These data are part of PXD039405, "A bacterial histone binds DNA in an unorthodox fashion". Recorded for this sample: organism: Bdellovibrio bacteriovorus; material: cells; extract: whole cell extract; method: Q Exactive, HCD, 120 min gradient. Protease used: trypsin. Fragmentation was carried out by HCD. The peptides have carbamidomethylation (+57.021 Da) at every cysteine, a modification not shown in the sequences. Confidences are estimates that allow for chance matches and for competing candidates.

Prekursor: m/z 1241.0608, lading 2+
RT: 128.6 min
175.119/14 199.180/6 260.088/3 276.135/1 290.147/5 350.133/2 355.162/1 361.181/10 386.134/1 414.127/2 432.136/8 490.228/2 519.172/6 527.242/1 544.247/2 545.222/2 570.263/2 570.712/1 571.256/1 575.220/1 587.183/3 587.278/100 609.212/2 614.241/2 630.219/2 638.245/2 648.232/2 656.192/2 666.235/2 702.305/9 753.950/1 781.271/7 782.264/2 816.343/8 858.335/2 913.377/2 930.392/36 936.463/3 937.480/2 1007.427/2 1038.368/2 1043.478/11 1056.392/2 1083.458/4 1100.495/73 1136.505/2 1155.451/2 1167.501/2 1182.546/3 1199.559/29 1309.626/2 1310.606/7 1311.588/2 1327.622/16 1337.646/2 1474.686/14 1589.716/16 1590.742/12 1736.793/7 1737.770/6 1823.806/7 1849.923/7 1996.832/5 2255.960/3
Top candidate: LLDGSGDSFDFQVGINNDPEADR
Conf.: 99%
Formula: C105H157N29O41
Precursor mass error: -0.9 ppm
Bonds covered: 16 of 22
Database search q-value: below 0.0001
Observed mass: 2480.107 Da
Residues the ladder does not order: L1-D7
Annotation: y1 = 175.119, a2 = 199.180, int. DGS = 260.088, int. FQ = 276.135, y2 = 290.147, int. DSF = 350.133, y3 = 361.181, y4 = 490.228, y5-NH3 = 570.263, y5 = 587.278, y6 = 702.305, y7 = 816.343, y8-NH3 = 913.377, y8 = 930.392, b10 = 1007.427, y9 = 1043.478, y10-NH3 = 1083.458, y10 = 1100.495, b11-H2O = 1136.505, y11-NH3 = 1182.546, y11 = 1199.559, y12-H2O = 1309.626, y12-NH3 = 1310.606, y12 = 1327.622, y13 = 1474.686, y14 = 1589.716, y15 = 1736.793, y16 = 1823.806